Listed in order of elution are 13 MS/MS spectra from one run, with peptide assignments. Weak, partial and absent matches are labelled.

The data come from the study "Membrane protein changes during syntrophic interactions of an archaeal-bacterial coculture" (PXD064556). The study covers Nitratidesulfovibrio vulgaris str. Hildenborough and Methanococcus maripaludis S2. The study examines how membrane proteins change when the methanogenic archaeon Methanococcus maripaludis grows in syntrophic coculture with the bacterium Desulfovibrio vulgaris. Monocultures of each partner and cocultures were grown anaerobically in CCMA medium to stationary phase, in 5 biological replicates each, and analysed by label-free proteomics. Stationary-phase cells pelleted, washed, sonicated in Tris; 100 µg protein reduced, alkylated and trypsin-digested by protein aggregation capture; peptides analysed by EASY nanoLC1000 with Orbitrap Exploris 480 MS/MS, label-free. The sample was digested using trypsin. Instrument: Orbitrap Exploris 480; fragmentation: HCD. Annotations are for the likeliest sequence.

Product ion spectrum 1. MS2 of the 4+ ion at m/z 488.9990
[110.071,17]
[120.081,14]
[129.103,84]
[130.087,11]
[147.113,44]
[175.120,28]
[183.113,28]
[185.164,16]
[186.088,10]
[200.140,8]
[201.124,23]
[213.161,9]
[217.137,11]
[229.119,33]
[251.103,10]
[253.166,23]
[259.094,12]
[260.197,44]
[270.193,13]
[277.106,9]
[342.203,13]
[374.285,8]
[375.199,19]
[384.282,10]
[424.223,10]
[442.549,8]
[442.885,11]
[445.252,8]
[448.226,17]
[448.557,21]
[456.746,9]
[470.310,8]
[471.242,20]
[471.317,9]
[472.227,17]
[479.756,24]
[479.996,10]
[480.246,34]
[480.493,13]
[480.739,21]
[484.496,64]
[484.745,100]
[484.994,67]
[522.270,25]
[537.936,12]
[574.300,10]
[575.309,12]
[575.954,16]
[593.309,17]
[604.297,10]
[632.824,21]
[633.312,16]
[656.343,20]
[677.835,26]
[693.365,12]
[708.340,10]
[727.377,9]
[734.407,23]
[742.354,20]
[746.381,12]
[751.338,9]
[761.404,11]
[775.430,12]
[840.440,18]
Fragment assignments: {"175.120": "y1 +R", "375.199": "y3 +AE", "522.270": "y4 +F", "593.309": "y5 +A", "708.340": "y6 +D", "677.835": "y11++", "742.354": "y12++ +E", "537.936": "y13+++ +K", "575.954": "y14+++ +N", "200.140": "a2", "484.496": "parent-H2O++++", "484.745": "parent-NH3++++", "110.071": "immonium H", "120.081": "immonium F", "484.994": "parent-NH3++++ isotope"}
Candidates:
#1 QVNKESIH[+15.9949]RHDAFAER (doubtful, 35%)
#2 QVNKESIHRH[+15.9949]DAFAER (doubtful, 35%)
#3 something unlisted (doubtful, 30%)
Neutral mass: 1951.967 Da

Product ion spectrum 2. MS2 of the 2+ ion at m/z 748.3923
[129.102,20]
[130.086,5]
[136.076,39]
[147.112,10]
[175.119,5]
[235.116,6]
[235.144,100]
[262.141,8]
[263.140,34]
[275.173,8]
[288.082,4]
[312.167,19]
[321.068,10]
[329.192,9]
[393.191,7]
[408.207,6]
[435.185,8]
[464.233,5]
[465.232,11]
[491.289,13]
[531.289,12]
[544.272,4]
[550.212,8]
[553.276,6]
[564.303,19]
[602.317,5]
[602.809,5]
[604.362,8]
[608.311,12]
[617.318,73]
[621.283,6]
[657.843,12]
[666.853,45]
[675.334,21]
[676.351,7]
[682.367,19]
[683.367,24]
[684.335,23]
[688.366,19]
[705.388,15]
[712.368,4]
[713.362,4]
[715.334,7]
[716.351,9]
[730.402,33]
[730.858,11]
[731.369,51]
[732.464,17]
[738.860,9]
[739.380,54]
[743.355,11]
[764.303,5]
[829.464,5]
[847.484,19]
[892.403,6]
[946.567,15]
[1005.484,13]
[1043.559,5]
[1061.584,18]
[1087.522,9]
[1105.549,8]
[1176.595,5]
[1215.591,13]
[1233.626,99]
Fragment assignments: {"147.112": "y1 +K", "262.141": "y2 +D", "491.289": "y4 +SK[+14.0157]", "604.362": "y5 +I", "732.464": "y6 +K", "847.484": "y7 +D", "946.567": "y8 +V", "1061.584": "y9 +D", "531.289": "y9++", "1176.595": "y10 +D", "1233.626": "y11 +G", "617.318": "y11++", "666.853": "y12++ +V", "263.140": "b2 +YV", "435.185": "b4 +GD", "550.212": "b5 +D", "764.303": "b7 +VD", "892.403": "b8 +K", "1005.484": "b9 +I", "675.334": "b12++ +SK[+14.0157]D", "129.102": "y1-H2O", "130.086": "y1-NH3", "829.464": "y7-H2O", "1043.559": "y9-H2O", "608.311": "y11-H2O++", "657.843": "y12-H2O++", "235.144": "a2", "739.380": "parent-H2O++", "288.082": "internal GDD", "136.076": "immonium Y"}
Candidates:
#1 YVGDDVDKISK[+14.0157]DK (fairly confident, 85%)
#2 something unlisted (doubtful, 15%)
Chemical formula: C65H106N16O24
Theoretical neutral mass: 1494.7566 Da
Matched intensity: 63%
Species: Methanococcus maripaludis
Neutral mass: 1494.770 Da

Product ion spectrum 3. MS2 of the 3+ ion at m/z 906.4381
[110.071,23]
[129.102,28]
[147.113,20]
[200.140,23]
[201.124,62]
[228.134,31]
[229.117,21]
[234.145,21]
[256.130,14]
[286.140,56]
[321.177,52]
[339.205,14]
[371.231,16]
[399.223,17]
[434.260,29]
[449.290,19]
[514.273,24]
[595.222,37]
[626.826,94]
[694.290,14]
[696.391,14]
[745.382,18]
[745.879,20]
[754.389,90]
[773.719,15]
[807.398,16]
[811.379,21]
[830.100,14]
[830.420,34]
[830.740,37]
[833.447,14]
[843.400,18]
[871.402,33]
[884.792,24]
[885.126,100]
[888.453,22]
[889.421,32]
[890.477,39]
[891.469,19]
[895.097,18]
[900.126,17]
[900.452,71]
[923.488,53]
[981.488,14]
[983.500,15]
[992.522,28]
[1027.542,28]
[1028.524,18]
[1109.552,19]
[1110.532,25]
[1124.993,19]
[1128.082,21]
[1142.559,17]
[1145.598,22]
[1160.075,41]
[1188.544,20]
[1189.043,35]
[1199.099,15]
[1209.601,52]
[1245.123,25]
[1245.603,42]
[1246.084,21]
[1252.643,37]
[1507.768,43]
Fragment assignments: {"147.113": "y1 +K", "1188.544": "y20++", "228.134": "b2 +NL", "129.102": "y1-H2O", "200.140": "a2", "110.071": "immonium H", "1189.043": "y20++ isotope"}
Candidates:
#1 NLIKESWSERDSDIHSNDSINEK with an M+1 precursor (tentative, 50%)
#2 something unlisted (tentative, 50%)
Neutral mass: 2716.292 Da (M+1 peak)

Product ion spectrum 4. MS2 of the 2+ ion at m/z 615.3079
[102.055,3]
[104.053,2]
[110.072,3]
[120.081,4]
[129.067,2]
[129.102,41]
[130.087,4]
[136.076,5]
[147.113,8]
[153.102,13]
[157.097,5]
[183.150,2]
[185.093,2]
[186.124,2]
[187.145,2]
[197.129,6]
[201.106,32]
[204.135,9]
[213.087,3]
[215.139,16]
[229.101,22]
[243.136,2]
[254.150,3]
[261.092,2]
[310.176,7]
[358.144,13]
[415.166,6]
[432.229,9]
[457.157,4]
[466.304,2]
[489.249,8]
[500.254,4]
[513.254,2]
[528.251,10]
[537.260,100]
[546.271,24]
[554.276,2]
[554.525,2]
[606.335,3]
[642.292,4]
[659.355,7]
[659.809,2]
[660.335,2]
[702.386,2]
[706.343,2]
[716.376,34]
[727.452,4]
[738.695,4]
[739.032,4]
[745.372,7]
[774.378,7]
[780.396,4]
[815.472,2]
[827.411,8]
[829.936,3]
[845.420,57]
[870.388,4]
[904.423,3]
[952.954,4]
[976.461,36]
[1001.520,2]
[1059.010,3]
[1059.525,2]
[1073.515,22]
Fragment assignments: {"147.113": "y1 +K", "204.135": "y2 +G", "432.229": "y4 +PM", "489.249": "y5 +G", "546.271": "y6 +G", "659.355": "y7 +L", "716.376": "y8 +G", "845.420": "y9 +E", "976.461": "y10 +M", "1073.515": "y11 +P", "537.260": "y11++", "157.097": "b2 +GV", "254.150": "b3 +P", "130.087": "y1-NH3", "186.124": "y2-H2O", "827.411": "y9-H2O", "528.251": "y11-H2O++", "129.102": "a2", "197.129": "internal VP", "201.106": "internal PM-CO", "229.101": "internal PM", "261.092": "internal ME", "358.144": "internal PME", "415.166": "internal PMEG", "102.055": "immonium E", "104.053": "immonium M"}
Candidates:
#1 GVPMEGLGGPMGK (confident, 99%)
Chemical formula: C52H88N14O16S2
Theoretical neutral mass: 1228.5944 Da
Matched intensity: 76%
Species: Methanococcus maripaludis
Neutral mass: 1228.601 Da

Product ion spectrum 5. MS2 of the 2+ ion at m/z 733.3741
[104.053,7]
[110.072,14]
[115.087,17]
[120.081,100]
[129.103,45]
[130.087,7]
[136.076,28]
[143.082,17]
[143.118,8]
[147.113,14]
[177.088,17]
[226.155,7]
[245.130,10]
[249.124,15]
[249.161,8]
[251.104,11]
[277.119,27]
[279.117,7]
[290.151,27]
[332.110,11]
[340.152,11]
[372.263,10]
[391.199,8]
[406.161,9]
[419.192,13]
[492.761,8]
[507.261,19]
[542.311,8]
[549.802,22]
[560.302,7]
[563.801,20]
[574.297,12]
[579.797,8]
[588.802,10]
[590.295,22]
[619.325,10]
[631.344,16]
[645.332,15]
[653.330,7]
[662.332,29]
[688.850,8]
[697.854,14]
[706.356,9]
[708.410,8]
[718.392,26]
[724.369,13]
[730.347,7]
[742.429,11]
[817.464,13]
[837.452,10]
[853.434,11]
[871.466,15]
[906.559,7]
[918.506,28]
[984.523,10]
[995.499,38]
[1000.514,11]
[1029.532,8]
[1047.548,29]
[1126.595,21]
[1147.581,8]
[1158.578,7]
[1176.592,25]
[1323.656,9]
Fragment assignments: {"177.088": "y2 +SA", "340.152": "y3 +Y", "590.295": "y5 +HL", "718.392": "y6 +K", "817.464": "y7 +V", "918.506": "y8 +T", "1047.548": "y9 +E", "1176.592": "y10 +E", "588.802": "y10++", "1323.656": "y11 +F", "662.332": "y11++", "697.854": "y12++ +A", "143.082": "b2 +AA", "290.151": "b3 +F", "419.192": "b4 +E", "507.261": "b9++", "1126.595": "b10 +L", "563.801": "b10++", "645.332": "b11++ +Y", "688.850": "b12++ +S", "1029.532": "y9-H2O", "1158.578": "y10-H2O", "579.797": "y10-H2O++", "653.330": "y11-H2O++", "730.347": "b7-H2O", "995.499": "b9-H2O", "115.087": "a2", "391.199": "a4", "724.369": "parent-H2O++", "249.124": "internal FE-CO", "251.104": "internal YS", "277.119": "internal FE", "406.161": "internal FEE", "542.311": "internal KHLY", "110.072": "immonium H", "120.081": "immonium F", "136.076": "immonium Y"}
Candidates:
#1 AAFEETVKHLYSA (confident, 99%)
Chemical formula: C67H100N16O21
Theoretical neutral mass: 1464.7249 Da
Matched intensity: 69%
Species: Methanococcus maripaludis
Neutral mass: 1464.734 Da

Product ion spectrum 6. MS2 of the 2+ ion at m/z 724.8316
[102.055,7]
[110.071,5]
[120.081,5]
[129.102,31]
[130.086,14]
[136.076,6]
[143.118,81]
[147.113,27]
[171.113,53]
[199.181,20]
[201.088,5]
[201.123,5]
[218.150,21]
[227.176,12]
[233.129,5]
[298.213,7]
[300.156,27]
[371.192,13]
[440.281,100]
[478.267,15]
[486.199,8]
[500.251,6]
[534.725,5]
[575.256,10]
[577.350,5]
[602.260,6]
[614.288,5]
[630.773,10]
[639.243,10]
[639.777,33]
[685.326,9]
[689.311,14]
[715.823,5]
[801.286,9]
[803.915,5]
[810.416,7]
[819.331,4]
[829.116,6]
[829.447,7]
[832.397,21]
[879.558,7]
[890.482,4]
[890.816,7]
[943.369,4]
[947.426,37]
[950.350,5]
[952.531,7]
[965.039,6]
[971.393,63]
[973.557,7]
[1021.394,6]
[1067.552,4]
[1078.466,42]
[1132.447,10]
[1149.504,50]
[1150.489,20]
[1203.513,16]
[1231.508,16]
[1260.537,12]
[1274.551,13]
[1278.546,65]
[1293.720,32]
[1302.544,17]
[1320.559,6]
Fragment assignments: {"147.113": "y1 +K", "218.150": "y2 +A", "478.267": "y4 +PY", "810.416": "y7 +FAN", "947.426": "y8 +D[+21.9819]", "1078.466": "y9 +M", "1149.504": "y10 +A", "575.256": "y10++", "1278.546": "y11 +E", "639.777": "y11++", "689.311": "y12++ +V", "171.113": "b2 +AV", "300.156": "b3 +E", "371.192": "b4 +A", "639.243": "b6 +MD[+21.9819]", "971.393": "b9 +FAN", "1231.508": "b11 +PY", "1302.544": "b12 +A", "129.102": "y1-H2O", "130.086": "y1-NH3", "201.123": "y2-NH3", "1260.537": "y11-H2O", "630.773": "y11-H2O++", "143.118": "a2", "1203.513": "a11", "1274.551": "a12", "715.823": "parent-H2O++", "201.088": "internal EA", "102.055": "immonium E", "120.081": "immonium F", "136.076": "immonium Y"}
Candidates:
#1 AVEAMDFANPYAK and a sodium ion in place of a proton (+21.982 Da), position not fixed by the fragments (fairly confident, 90%)
Species: Methanococcus maripaludis
Neutral mass: 1447.649 Da

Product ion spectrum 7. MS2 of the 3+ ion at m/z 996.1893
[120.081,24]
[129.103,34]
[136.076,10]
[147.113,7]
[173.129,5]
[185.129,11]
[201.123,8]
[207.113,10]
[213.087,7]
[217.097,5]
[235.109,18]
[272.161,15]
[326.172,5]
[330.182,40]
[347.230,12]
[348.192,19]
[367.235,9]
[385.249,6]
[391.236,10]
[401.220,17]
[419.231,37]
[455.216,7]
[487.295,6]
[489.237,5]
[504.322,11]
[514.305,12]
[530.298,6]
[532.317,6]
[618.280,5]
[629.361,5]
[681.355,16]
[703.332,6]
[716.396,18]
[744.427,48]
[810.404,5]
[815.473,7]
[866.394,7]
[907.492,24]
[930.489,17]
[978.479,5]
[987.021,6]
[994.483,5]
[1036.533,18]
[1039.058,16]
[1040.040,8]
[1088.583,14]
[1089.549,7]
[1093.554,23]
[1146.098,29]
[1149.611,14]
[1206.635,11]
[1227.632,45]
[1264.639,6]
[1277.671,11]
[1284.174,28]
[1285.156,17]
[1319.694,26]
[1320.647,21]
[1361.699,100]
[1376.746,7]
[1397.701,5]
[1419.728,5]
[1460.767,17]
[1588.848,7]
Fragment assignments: {"147.113": "y1 +K", "347.230": "y3 +SI", "744.427": "y7", "907.492": "y8 +Y", "1036.533": "y9 +E", "1149.611": "y10 +I", "1264.639": "y11 +D", "1361.699": "y12 +P", "681.355": "y12++", "1460.767": "y13 +V", "1588.848": "y14 +K", "1039.058": "y19++", "1088.583": "y20++ +V", "1146.098": "y21++ +D", "1227.632": "y22++ +Y", "1284.174": "y23++ +L", "1319.694": "y24++ +A", "235.109": "b2 +FS", "348.192": "b3 +I", "419.231": "b4 +A", "532.317": "b5 +L", "810.404": "b7 +YD", "1397.701": "b13", "1040.040": "b19++", "129.103": "y1-H2O", "629.361": "y6-H2O", "987.021": "y18-NH3++", "217.097": "b2-H2O", "330.182": "b3-H2O", "401.220": "b4-H2O", "514.305": "b5-H2O", "207.113": "a2", "391.236": "a4", "504.322": "a5", "173.129": "internal SI-CO", "185.129": "internal IA", "201.123": "internal SI", "213.087": "internal PD", "272.161": "internal SIA", "326.172": "internal PDI", "455.216": "internal PDIE", "618.280": "internal PDIEY", "120.081": "immonium F", "136.076": "immonium Y"}
Candidates:
#1 FSIALYDVSSSNLKVPDIEYPNSVSIK with an M+1 precursor (confident, 99%)
Chemical formula: C136H213N31O44
Theoretical neutral mass: 2984.5383 Da
Matched intensity: 79%
Species: Methanococcus maripaludis
Neutral mass: 2985.546 Da (M+1 peak)

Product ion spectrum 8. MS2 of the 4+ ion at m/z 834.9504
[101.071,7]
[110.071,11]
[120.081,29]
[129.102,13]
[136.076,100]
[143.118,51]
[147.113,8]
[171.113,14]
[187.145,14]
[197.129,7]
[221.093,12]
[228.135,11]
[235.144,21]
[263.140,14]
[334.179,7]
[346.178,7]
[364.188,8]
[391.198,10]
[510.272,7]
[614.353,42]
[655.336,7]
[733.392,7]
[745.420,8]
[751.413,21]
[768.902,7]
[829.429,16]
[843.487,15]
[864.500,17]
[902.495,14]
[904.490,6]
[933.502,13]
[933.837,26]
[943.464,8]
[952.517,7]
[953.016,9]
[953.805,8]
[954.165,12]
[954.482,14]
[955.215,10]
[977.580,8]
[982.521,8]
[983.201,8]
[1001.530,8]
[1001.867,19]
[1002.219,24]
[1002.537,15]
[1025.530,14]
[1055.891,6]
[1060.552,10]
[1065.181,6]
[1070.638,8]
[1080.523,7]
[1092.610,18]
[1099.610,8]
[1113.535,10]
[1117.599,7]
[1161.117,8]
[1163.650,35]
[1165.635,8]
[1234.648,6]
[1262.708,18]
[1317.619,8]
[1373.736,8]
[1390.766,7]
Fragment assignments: {"147.113": "y1 +K", "614.353": "y5", "751.413": "y6 +H", "864.500": "y7 +L", "977.580": "y8 +I", "1092.610": "y9 +D", "1163.650": "y10 +A", "1262.708": "y11 +V", "1390.766": "y12 +Q", "745.420": "y13++ +V", "843.487": "y15++ +PV", "904.490": "y25+++", "933.502": "y26+++ +S", "982.521": "y27+++ +F", "1001.530": "y28+++ +G", "1055.891": "y29+++ +Y", "171.113": "b2 +GI", "334.179": "b3 +Y", "391.198": "b4 +G", "129.102": "y1-H2O", "733.392": "y6-H2O", "1373.736": "y12-NH3", "143.118": "a2", "197.129": "internal PV", "221.093": "internal YG", "228.135": "internal NI", "101.071": "immonium Q", "110.071": "immonium H", "120.081": "immonium F", "136.076": "immonium Y", "933.837": "y26+++ isotope", "1001.867": "y28+++ isotope"}
Candidates:
#1 GIYGFSGETNIGHVFAPVVQVADILHPQLEK with an M+1 precursor (fairly confident, 95%)
Chemical formula: C154H235N39O44
Theoretical neutral mass: 3334.7350 Da
Matched intensity: 63%
Species: Methanococcus maripaludis
Neutral mass: 3335.772 Da (M+1 peak)

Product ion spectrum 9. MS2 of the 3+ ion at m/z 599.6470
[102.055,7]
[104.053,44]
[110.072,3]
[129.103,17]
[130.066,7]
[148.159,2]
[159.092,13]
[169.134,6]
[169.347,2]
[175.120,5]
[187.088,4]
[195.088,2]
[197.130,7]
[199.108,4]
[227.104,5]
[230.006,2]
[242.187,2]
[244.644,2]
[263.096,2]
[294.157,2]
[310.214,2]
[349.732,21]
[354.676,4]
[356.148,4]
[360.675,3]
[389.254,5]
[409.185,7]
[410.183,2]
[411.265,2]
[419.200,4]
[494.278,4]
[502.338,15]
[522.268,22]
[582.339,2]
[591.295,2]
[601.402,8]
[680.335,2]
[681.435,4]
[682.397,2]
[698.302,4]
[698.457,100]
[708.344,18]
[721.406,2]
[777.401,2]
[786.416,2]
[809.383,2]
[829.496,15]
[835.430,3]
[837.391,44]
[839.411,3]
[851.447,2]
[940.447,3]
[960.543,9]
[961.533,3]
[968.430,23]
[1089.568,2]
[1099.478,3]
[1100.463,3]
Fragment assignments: {"175.120": "y1 +R", "389.254": "y3 +TL", "502.338": "y4 +L", "601.402": "y5 +V", "698.457": "y6 +P", "349.732": "y6++", "829.496": "y7 +M", "960.543": "y8 +M", "1089.568": "y9 +E", "195.088": "b2 +HG", "294.157": "b3 +V", "409.185": "b4 +D", "522.268": "b5 +I", "708.344": "b6 +W", "354.676": "b6++", "837.391": "b7 +E", "419.200": "b7++", "968.430": "b8 +M", "1099.478": "b9 +M", "681.435": "y6-NH3", "169.134": "internal PV-CO", "197.130": "internal PV", "310.214": "internal PVL", "102.055": "immonium E", "104.053": "immonium M", "110.072": "immonium H", "159.092": "immonium W"}
Candidates:
#1 HGVDIWEMMPVLTLR (confident, 99%)
Chemical formula: C81H129N21O21S2
Theoretical neutral mass: 1795.9113 Da
Matched intensity: 80%
Species: Methanococcus maripaludis
Neutral mass: 1795.919 Da

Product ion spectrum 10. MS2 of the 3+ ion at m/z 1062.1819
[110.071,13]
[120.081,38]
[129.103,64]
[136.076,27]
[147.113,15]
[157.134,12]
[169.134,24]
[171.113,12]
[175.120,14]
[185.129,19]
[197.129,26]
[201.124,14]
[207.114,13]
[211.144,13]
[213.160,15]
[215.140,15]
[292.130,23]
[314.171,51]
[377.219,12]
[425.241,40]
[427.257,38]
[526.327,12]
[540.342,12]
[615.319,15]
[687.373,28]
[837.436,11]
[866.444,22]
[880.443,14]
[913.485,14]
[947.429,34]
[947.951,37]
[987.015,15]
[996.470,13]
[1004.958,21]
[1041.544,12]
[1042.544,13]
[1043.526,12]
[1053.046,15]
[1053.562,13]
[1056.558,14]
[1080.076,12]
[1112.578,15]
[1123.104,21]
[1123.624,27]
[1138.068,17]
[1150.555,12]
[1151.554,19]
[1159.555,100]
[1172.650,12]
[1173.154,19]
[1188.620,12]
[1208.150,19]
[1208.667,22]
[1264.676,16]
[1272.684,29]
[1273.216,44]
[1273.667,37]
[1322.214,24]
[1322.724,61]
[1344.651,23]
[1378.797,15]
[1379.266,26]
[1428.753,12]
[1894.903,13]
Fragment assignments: {"147.113": "y1 +K", "1004.958": "y17++", "1159.555": "y20++ +PVL", "292.130": "b3 +SFG", "866.444": "b8", "129.103": "y1-H2O", "1150.555": "y20-H2O++", "207.114": "a2", "425.241": "internal PVLD", "120.081": "immonium F", "136.076": "immonium Y"}
Candidates:
#1 SFGLFSNIPVLDPSNSQEAYEMTKYAFK with an M+1 precursor (tentative, 55%)
#2 SFGLFSN[+0.9840]IPVLDPSNSQEAYEMTKYAFK (doubtful, 5%)
#3 something unlisted (tentative, 40%)
Neutral mass: 3183.524 Da (M+1 peak)

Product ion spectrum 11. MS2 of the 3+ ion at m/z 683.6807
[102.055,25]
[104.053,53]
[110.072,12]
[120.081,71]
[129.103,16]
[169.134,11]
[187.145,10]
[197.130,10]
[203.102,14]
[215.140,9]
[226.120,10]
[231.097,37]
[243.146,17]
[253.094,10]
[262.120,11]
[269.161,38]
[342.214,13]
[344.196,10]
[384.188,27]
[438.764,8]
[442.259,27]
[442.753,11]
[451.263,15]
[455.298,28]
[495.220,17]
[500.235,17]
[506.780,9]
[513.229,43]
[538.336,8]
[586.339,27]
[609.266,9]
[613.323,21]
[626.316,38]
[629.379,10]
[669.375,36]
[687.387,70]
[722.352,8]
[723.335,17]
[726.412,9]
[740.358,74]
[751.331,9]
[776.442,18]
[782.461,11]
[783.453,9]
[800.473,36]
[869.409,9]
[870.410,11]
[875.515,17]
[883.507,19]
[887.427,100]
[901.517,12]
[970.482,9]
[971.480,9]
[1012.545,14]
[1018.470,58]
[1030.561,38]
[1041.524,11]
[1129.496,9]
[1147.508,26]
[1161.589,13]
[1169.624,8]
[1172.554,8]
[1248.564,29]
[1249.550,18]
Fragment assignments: {"269.161": "y2 +HL", "384.188": "y3 +D", "513.229": "y4 +E", "626.316": "y5 +L", "740.358": "y6 +N", "887.427": "y7 +F", "1018.470": "y8 +M", "1147.508": "y9 +E", "1248.564": "y10 +T", "243.146": "b2 +NK", "342.214": "b3 +V", "455.298": "b4 +L", "586.339": "b5 +M", "687.387": "b6 +T", "344.196": "b6++", "800.473": "b7 +I", "901.517": "b8 +T", "451.263": "b8++", "1030.561": "b9 +E", "495.220": "y4-H2O", "722.352": "y6-H2O", "723.335": "y6-NH3", "869.409": "y7-H2O", "1129.496": "y9-H2O", "226.120": "b2-NH3", "669.375": "b6-H2O", "782.461": "b7-H2O", "883.507": "b8-H2O", "442.259": "b8-H2O++", "442.753": "b8-NH3++", "1012.545": "b9-H2O", "506.780": "b9-H2O++", "187.145": "internal TI-CO", "197.130": "internal TI-H2O", "203.102": "internal TE-CO", "215.140": "internal TI", "231.097": "internal TE", "253.094": "internal DH", "262.120": "internal FN", "102.055": "immonium E", "104.053": "immonium M", "110.072": "immonium H", "120.081": "immonium F", "870.410": "y7-H2O isotope"}
Candidates:
#1 NKVLMTITEMFNLEDHL with an M+1 precursor (fairly confident, 85%)
#2 NKVIMTITEMFNLEDHI with an M+1 precursor (doubtful, 10%)
Chemical formula: C90H146N22O28S2
Theoretical neutral mass: 2047.0118 Da
Matched intensity: 83%
Species: Methanococcus maripaludis
Neutral mass: 2048.020 Da (M+1 peak)

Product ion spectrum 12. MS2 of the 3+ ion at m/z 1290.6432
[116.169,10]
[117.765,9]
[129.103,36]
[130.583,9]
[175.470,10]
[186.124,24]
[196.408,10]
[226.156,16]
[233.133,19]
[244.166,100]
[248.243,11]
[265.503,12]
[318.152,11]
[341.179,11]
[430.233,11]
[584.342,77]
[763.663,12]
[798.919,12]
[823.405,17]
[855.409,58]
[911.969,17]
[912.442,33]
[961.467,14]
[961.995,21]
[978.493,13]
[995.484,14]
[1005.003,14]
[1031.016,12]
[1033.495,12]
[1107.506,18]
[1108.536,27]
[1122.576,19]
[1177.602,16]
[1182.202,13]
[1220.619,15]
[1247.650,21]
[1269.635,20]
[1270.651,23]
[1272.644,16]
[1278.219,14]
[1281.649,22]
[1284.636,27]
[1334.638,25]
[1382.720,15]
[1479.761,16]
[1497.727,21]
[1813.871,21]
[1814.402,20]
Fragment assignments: {"244.166": "y2 +PK", "584.342": "y5 +PKD", "1107.506": "y9", "1220.619": "y10 +I", "1334.638": "y11 +N", "1497.727": "y12 +Y", "318.152": "b3 +M[+15.9949]IG", "912.442": "b9", "855.409": "b18++", "911.969": "b19++ +I", "1005.003": "b21++ +VS", "129.103": "y1-H2O", "226.156": "y2-H2O", "341.179": "y3-H2O", "1177.602": "b24-H2O++", "233.133": "a2", "1284.636": "parent-NH3+++"}
Candidates:
#1 M[+15.9949]IGLAESGHPGGSLSAIDIVSSLYYNIMNYDPKDPK with an M+1 precursor (leaning, 80%)
#2 MIGLAESGH[+15.9949]PGGSLSAIDIVSSLYYNIMNYDPKDPK with an M+1 precursor (doubtful, 5%)
#3 something unlisted (doubtful, 15%)
Species: Methanococcus maripaludis
Neutral mass: 3868.908 Da (M+1 peak)

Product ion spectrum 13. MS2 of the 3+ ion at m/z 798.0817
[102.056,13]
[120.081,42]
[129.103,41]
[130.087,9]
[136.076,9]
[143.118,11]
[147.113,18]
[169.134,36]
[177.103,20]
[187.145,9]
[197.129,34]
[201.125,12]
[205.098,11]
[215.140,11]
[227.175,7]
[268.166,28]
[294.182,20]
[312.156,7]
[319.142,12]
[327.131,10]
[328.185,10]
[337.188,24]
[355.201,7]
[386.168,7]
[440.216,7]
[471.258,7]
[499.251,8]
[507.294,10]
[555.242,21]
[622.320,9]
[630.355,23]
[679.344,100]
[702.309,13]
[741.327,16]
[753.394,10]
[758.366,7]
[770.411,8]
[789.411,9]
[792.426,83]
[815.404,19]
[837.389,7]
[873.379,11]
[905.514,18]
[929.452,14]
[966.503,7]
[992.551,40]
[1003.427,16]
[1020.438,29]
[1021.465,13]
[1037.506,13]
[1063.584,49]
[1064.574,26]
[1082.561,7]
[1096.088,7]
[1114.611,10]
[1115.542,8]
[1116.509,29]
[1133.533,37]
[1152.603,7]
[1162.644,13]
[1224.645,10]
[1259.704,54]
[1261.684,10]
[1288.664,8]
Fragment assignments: {"147.113": "y1 +K", "294.182": "y2 +F", "197.129": "y3++ +V", "507.294": "y4 +N", "622.320": "y5 +D", "679.344": "y6 +G", "792.426": "y7 +L", "905.514": "y8 +L", "992.551": "y9 +S", "1063.584": "y10 +A", "1162.644": "y11 +V", "1259.704": "y12 +P", "630.355": "y12++", "205.098": "b2 +GF", "319.142": "b3 +N", "873.379": "b8", "1020.438": "b9 +F", "1133.533": "b10 +I", "129.103": "y1-H2O", "130.087": "y1-NH3", "741.327": "b7-NH3", "1003.427": "b9-NH3", "1116.509": "b10-NH3", "177.103": "a2", "201.125": "internal SL", "227.175": "internal LL", "268.166": "internal PVA", "327.131": "internal NPD", "355.201": "internal PVAS", "386.168": "internal GDNV", "440.216": "internal PDNI", "555.242": "internal PDNID", "702.309": "internal PDNIDF", "120.081": "immonium F"}
Candidates:
#1 GFNPDNIDFIPVASLLGDNVFK (confident, 99%)
Chemical formula: C111H166N26O33
Theoretical neutral mass: 2391.2111 Da
Matched intensity: 71%
Species: Methanococcus maripaludis
Neutral mass: 2391.223 Da